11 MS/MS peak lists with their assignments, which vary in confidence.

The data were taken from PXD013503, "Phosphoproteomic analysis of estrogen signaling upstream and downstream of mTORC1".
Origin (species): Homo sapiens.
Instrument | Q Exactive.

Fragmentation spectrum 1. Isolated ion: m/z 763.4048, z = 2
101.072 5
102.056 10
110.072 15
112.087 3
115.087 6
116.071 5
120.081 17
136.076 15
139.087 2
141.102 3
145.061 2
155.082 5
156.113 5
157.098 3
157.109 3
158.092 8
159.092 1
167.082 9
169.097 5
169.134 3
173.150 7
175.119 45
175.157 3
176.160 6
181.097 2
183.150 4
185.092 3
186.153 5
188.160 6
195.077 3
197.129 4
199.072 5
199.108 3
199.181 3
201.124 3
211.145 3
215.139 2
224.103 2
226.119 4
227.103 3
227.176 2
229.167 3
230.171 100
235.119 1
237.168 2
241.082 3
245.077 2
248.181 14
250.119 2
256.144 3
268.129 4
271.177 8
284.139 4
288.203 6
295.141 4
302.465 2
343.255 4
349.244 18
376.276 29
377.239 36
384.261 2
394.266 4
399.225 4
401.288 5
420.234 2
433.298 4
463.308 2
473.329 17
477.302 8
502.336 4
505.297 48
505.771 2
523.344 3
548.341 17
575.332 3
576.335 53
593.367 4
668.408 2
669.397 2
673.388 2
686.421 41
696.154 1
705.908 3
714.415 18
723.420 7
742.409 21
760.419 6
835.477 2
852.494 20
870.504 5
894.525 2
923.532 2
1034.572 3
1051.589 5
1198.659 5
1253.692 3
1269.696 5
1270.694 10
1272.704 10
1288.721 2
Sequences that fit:
1. [TMT6plex]-FQAPS[Phospho]PSTLLR, confident
Mass error: +3.0 ppm
Order taken from the database: P6-S7
Annotated peaks: 230.171 = whole tag | 576.335 = b(3) | 505.297 = b(2) | 175.119 = y(1) | 686.421 = y(6) | 377.239 = b(1) | 742.409 = b(5)-H3PO4 | 852.494 = y(8)-H3PO4 | 349.244 = a(1) | 714.415 = parent-H3PO4 2+ | 548.341 = a(3) | 120.081 = immonium F | 167.082 = PS-H2O internal | 271.177 = y(2)-NH3 | 477.302 = a(2) | 158.092 = y(1)-NH3 | 288.203 = y(2) | 101.072 = immonium Q | 401.288 = y(3) | 169.097 = AP internal | 1051.589 = y(10)-H3PO4 | 502.336 = y(4) | 399.225 = PSTL internal | 197.129 = TL-H2O internal | 112.087 = immonium R-NH3 | 185.092 = PS internal | 157.098 = PS-CO internal | 157.109 = y(1)-H2O | 141.102 = AP-CO internal | 199.181 = LL-CO internal | 384.261 = y(3)-NH3 | 669.397 = y(6)-NH3 | 215.139 = TL internal | 923.532 = y(9)-H3PO4 | 227.176 = LL internal | 673.388 = b(4) | 668.408 = y(6)-H2O

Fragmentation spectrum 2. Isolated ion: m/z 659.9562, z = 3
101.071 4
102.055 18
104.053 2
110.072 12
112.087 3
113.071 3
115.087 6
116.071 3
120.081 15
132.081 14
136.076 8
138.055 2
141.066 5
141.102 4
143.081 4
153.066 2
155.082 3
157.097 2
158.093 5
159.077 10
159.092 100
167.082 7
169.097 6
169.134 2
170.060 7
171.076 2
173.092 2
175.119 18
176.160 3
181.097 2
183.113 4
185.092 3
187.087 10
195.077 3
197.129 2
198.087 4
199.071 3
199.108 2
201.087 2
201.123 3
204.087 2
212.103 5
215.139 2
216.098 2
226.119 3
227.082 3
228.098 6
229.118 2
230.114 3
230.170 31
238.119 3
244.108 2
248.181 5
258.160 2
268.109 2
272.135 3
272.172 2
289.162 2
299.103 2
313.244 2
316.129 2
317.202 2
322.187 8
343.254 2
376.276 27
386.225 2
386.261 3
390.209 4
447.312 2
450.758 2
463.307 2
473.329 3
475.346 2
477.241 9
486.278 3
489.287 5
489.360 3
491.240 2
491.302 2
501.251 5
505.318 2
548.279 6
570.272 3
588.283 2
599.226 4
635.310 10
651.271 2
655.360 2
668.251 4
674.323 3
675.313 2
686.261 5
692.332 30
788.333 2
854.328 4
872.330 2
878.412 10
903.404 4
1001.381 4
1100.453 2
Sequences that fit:
1. [TMT6plex]-SS[Phospho]DSWEVWGSASTNR, fairly confident
Mass error: -0.0 ppm
Order taken from the database: S2-D3, W5-E6
Annotated peaks: 159.092 = immonium W | 230.170 = whole tag | 692.332 = y(7) | 102.055 = immonium E | 175.119 = y(1) | 878.412 = y(8) | 635.310 = y(6) | 159.077 = SA internal | 477.241 = y(4) | 548.279 = y(5) | 686.261 = b(4) | 158.093 = y(1)-NH3 | 501.251 = b(3)-H3PO4 | 141.066 = SA-H2O internal | 390.209 = y(3) | 1001.381 = b(6) | 668.251 = b(4)-H2O | 903.404 = b(6)-H3PO4 | 599.226 = b(3) | 854.328 = b(5)-H2O | 198.087 = TN-H2O internal | 112.087 = immonium R-NH3 | 201.123 = EV-CO internal | 272.135 = y(2)-NH3 | 674.323 = y(7)-H2O | 317.202 = b(1) | 316.129 = WE internal | 229.118 = EV internal | 588.283 = b(4)-H3PO4 | 244.108 = WG internal | 386.225 = b(2)-H3PO4 | 1100.453 = b(7) | 216.098 = TN internal | 289.162 = y(2)

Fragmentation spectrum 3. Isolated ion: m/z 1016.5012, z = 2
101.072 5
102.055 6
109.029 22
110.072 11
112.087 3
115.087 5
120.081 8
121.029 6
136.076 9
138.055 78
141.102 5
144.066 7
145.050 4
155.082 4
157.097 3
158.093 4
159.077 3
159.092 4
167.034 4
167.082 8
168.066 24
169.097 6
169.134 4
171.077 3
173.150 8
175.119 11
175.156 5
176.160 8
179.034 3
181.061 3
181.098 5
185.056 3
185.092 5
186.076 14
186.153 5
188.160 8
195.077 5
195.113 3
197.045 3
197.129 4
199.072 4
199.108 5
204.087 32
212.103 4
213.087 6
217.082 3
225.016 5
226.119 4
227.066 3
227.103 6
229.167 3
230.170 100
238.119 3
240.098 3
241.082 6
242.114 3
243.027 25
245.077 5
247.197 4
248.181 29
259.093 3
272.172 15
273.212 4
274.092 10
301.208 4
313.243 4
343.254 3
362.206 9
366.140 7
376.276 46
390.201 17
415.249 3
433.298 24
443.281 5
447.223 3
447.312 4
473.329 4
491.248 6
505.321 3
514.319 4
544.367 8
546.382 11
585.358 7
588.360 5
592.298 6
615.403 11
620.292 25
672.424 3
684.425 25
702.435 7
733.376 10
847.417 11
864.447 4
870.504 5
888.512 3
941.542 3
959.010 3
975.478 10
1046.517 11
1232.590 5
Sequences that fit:
1. [TMT6plex]-C[Carbamidomethyl]TELNQAWSS[Phospho]LGK[TMT6plex], fairly confident
2. [TMT6plex]-C[Carbamidomethyl]TELNQAWS[Phospho]SLGK[TMT6plex], doubtful
Same sequence; the site is what is uncertain.
Mass error: -1.2 ppm
Order taken from the database: S9-S10
Annotated peaks under the best match: 230.170 = whole tag | 376.276 = y(1) | 620.292 = b(3) | 433.298 = y(2) | 390.201 = b(1) | 1046.517 = b(7) | 847.417 = b(5) | 615.403 = y(4)-H3PO4 | 546.382 = y(3) | 975.478 = b(6) | 733.376 = b(4) | 362.206 = a(1) | 702.435 = y(5)-H3PO4 | 102.055 = immonium E | 592.298 = a(3) | 491.248 = b(2) | 101.072 = immonium Q | 1232.590 = b(8) | 159.092 = immonium W | 888.512 = y(6)-H3PO4

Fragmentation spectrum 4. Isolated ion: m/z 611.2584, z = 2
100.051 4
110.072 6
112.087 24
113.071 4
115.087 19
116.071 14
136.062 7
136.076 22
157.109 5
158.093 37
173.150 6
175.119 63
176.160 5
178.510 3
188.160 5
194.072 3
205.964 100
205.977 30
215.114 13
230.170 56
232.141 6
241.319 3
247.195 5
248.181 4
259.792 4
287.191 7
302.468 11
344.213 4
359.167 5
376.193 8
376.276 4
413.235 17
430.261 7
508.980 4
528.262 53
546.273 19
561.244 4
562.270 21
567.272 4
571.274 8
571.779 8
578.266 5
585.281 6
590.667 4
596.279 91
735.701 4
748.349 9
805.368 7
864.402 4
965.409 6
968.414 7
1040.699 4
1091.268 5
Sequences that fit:
1. [TMT6plex]-GGS[Phospho]DGYGSGR, confident
Mass error: -0.3 ppm
Order taken from the database: S3-D4, G5-Y6, G7-S8
Annotated peaks: 596.279 = y(6) | 175.119 = y(1) | 230.170 = whole tag | 528.262 = b(4)-H3PO4 | 158.093 = y(1)-NH3 | 112.087 = immonium R-NH3 | 136.076 = immonium Y | 562.270 = parent-H3PO4 2+ | 413.235 = b(3)-H3PO4 | 215.114 = y(2)-NH3 | 748.349 = b(6)-H3PO4 | 376.193 = y(4) | 805.368 = b(7)-H3PO4 | 287.191 = b(1) | 232.141 = y(2) | 585.281 = b(5)-H3PO4 | 578.266 = y(6)-H2O | 359.167 = y(4)-NH3 | 157.109 = y(1)-H2O | 344.213 = b(2)

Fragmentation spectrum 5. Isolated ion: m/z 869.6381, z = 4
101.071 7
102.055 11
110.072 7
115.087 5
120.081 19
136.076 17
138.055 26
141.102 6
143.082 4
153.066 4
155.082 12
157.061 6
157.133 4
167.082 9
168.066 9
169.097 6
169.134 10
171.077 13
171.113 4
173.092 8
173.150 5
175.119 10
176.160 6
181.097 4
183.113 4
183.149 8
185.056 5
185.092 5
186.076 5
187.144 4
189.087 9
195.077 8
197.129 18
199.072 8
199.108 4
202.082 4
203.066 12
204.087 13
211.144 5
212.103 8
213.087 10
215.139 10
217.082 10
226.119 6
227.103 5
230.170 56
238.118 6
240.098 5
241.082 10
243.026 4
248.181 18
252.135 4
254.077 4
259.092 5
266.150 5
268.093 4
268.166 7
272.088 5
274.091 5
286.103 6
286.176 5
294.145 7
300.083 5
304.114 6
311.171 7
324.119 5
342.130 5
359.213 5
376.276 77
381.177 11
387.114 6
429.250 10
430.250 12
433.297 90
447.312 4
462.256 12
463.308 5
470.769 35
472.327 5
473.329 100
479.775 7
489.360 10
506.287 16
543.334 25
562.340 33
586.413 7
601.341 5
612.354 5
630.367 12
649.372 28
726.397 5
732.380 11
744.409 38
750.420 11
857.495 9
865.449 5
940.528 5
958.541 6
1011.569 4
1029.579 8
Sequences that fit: no peptide assigned

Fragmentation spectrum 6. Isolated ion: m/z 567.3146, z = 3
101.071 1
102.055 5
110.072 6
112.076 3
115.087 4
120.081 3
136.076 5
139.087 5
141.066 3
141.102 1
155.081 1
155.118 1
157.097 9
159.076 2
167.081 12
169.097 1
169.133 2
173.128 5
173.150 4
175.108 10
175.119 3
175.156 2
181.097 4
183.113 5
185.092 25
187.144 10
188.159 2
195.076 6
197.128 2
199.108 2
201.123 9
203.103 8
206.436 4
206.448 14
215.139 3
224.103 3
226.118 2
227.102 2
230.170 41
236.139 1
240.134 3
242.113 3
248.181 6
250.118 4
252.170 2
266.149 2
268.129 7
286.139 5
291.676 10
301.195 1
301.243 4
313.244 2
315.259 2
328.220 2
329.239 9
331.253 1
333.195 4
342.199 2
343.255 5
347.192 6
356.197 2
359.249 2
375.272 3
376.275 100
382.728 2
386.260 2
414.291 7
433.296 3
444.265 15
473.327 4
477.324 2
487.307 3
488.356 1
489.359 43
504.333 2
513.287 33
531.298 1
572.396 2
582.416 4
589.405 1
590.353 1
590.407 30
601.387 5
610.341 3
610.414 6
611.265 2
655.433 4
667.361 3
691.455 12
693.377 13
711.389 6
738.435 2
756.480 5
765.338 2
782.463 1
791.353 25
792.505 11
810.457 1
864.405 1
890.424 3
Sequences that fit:
1. [TMT6plex]-VDS[Phospho]PTVTTTLK[TMT6plex], confident
Mass error: +0.5 ppm
Order taken from the database: P4-V6
Annotated peaks: 376.275 = y(1) | 489.359 = y(2) | 230.170 = whole tag | 513.287 = b(3)-H3PO4 | 590.407 = y(3) | 185.092 = TT-H2O internal | 791.353 = b(5)-H2O | 444.265 = b(2) | 691.455 = y(4) | 792.505 = y(5) | 175.108 = TT-CO internal | 187.144 = TL-CO internal | 329.239 = b(1) | 201.123 = TV internal | 203.103 = TT internal | 711.389 = b(5)-H3PO4 | 173.128 = TV-CO internal | 183.113 = TV-H2O internal | 301.243 = a(1) | 181.097 = PT-H2O internal | 610.341 = b(4)-H3PO4 | 215.139 = TL internal | 890.424 = b(6)-H2O | 572.396 = y(3)-H2O | 197.128 = TL-H2O internal | 611.265 = b(3) | 359.249 = y(1)-NH3 | 199.108 = PT internal | 810.457 = b(6)-H3PO4

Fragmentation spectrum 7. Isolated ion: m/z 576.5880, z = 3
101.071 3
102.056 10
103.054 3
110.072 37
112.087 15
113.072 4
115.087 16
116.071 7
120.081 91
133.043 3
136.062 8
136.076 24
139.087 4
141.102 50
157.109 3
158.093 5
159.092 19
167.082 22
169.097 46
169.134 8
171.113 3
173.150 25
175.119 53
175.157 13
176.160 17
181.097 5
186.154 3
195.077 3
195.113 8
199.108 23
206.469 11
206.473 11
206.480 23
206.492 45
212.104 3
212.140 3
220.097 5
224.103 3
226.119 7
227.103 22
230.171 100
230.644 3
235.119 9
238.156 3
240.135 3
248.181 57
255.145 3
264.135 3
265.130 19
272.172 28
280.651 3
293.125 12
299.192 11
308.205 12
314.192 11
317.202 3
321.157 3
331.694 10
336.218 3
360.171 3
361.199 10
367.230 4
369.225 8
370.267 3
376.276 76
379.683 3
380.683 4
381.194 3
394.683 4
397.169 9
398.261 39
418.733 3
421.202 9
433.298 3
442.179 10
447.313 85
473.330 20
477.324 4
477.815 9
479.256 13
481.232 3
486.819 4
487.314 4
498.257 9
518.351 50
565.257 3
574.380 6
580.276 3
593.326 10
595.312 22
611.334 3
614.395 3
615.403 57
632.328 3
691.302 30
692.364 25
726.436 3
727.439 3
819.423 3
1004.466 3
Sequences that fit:
1. [TMT6plex]-S[Phospho]VS[Phospho]GS[Phospho]PEPAAK[TMT6plex], confident
Mass error: +2.0 ppm
Order taken from the database: V2-E7
Annotated peaks: 230.171 = whole tag | 447.313 = y(2) | 376.276 = y(1) | 615.403 = y(4) | 518.351 = y(3) | 398.261 = b(2)-H3PO4 | 308.205 = y(4) 2+ | 102.056 = immonium E | 397.169 = b(1) | 726.436 = y(5)-H2O | 240.135 = PAA internal | 565.257 = b(3)-H3PO4

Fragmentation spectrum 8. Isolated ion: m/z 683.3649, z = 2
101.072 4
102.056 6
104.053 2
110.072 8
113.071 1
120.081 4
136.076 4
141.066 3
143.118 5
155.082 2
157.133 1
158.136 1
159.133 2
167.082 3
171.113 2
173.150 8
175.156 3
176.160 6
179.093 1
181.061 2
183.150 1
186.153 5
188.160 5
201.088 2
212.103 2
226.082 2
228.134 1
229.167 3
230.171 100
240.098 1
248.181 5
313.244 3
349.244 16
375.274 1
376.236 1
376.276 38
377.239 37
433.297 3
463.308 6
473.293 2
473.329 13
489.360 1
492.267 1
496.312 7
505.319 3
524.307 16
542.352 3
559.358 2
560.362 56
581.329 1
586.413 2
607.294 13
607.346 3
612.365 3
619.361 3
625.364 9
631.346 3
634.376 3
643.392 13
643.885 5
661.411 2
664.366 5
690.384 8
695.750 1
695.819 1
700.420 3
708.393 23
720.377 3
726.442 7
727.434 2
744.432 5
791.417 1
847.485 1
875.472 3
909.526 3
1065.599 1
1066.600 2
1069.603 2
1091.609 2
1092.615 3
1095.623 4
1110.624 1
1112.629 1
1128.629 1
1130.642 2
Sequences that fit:
1. [TMT6plex]-FFTT[Phospho]PSK[TMT6plex], confident
Mass error: +0.4 ppm
Order taken from the database: T3-T4
Annotated peaks: 230.171 = whole tag | 560.362 = y(3) | 376.276 = y(1) | 377.239 = b(1) | 708.393 = b(4)-H3PO4 | 349.244 = a(1) | 524.307 = b(2) | 643.392 = y(4)-H3PO4 | 496.312 = a(2) | 463.308 = y(2) | 120.081 = immonium F | 634.376 = parent-H3PO4 2+ | 542.352 = y(3)-H2O | 607.346 = b(3)-H2O

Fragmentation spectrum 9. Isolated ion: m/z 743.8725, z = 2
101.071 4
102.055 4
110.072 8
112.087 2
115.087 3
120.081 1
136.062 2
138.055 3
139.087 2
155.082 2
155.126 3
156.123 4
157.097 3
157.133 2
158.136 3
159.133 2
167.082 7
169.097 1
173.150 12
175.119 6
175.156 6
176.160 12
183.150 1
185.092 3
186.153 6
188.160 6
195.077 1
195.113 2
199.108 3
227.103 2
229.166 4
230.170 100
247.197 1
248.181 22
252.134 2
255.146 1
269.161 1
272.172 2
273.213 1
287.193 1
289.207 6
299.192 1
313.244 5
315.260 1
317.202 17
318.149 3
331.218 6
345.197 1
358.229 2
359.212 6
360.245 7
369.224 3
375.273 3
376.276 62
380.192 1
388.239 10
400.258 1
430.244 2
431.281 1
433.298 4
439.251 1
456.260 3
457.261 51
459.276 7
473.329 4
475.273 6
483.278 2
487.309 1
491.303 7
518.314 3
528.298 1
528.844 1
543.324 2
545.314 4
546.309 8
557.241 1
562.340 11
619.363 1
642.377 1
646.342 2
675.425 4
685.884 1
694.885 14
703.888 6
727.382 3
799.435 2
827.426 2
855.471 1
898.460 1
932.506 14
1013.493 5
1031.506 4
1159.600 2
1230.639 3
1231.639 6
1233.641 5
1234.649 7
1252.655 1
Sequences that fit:
1. [TMT6plex]-SAS[Phospho]PC[Carbamidomethyl]IADK[TMT6plex], confident
Mass error: +0.0 ppm
Order taken from the database: P4-C5
Annotated peaks: 230.170 = whole tag | 376.276 = y(1) | 457.261 = b(3)-H3PO4 | 317.202 = b(1) | 694.885 = parent-H3PO4 2+ | 932.506 = y(6) | 562.340 = y(3) | 388.239 = b(2) | 491.303 = y(2) | 360.245 = a(2) | 289.207 = a(1) | 1013.493 = b(8)-H3PO4 | 675.425 = y(4) | 545.314 = y(3)-NH3 | 827.426 = b(6)-H3PO4 | 557.241 = PC[Carbamidomethyl]IAD internal | 898.460 = b(7)-H3PO4

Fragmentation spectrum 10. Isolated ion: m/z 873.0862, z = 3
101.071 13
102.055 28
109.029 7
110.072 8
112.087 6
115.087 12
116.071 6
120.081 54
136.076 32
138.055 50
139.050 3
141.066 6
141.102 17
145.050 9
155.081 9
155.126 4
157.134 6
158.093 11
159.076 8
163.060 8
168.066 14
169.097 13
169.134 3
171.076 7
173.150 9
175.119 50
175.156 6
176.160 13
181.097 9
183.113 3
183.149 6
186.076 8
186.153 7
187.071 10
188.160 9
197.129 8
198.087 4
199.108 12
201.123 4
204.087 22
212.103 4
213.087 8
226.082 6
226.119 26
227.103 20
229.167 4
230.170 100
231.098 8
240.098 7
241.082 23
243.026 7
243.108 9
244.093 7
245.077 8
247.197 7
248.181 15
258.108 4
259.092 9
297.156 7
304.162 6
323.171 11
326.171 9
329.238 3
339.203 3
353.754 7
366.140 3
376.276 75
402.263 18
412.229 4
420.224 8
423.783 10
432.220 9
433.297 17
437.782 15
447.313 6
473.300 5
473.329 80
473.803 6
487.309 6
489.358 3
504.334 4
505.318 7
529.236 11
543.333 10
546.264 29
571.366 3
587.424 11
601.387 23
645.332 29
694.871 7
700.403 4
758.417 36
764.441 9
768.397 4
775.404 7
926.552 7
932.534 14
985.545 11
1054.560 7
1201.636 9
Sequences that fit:
1. [TMT6plex]-K[TMT6plex]FS[Phospho]AAC[Carbamidomethyl]NFS[Phospho]NILVNQER via the M+1 peak, confident
Order taken from the database: F2-S9, N10-I11
Annotated peaks: 230.170 = whole tag | 120.081 = immonium F | 175.119 = y(1) | 758.417 = y(6) | 645.332 = y(5) | 546.264 = y(4) | 102.055 = immonium E | 402.263 = b(3)-H3PO4 2+ | 437.782 = b(4)-H3PO4 2+ | 101.071 = immonium Q | 529.236 = y(4)-NH3 | 587.424 = b(1) | 985.545 = y(8) | 323.171 = y(5) 2+ | 158.093 = y(1)-NH3 | 432.220 = y(3) | 1201.636 = y(10)-H3PO4 | 1054.560 = y(9)-H3PO4 | 304.162 = y(2) | 112.087 = immonium R-NH3 | 473.803 = b(5)-H3PO4 2+ M+1 | 473.300 = b(5)-H3PO4 2+

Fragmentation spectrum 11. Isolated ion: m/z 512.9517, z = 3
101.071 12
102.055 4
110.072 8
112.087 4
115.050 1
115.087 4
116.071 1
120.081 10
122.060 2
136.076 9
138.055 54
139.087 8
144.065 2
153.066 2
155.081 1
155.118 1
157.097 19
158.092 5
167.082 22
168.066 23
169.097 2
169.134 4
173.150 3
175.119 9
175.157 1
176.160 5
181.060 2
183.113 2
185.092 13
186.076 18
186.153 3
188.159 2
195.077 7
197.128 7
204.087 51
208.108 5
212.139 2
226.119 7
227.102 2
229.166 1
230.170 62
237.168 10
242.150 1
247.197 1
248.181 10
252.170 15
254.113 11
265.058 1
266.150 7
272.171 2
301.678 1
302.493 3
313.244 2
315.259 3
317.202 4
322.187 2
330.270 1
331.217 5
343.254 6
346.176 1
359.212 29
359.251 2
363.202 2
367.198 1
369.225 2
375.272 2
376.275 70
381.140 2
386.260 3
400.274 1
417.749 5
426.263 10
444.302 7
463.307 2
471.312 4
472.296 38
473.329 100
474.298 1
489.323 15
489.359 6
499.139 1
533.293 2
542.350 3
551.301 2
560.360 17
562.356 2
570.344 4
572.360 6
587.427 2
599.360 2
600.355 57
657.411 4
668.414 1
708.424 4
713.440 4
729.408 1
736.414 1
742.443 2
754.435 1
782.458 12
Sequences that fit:
1. [TMT6plex]-EIQIS[Phospho]PSPK[TMT6plex], confident
Mass error: -2.2 ppm
Order taken from the database: none
Annotated peaks: 473.329 = y(2) | 376.275 = y(1) | 230.170 = whole tag | 600.355 = b(3) | 472.296 = b(2) | 359.212 = b(1) | 167.082 = PS-H2O internal | 157.097 = PS-CO internal | 560.360 = y(3) | 185.092 = PS internal | 101.071 = immonium Q | 782.458 = b(5)-H3PO4 | 237.168 = y(2) 2+ | 444.302 = a(2) | 572.360 = a(3) | 331.217 = a(1) | 102.055 = immonium E | 713.440 = b(4) | 657.411 = y(4) | 542.350 = y(3)-H2O | 272.171 = y(3)-NH3 2+ | 359.251 = y(1)-NH3 | 265.058 = S[Phospho]P internal | 242.150 = IQ internal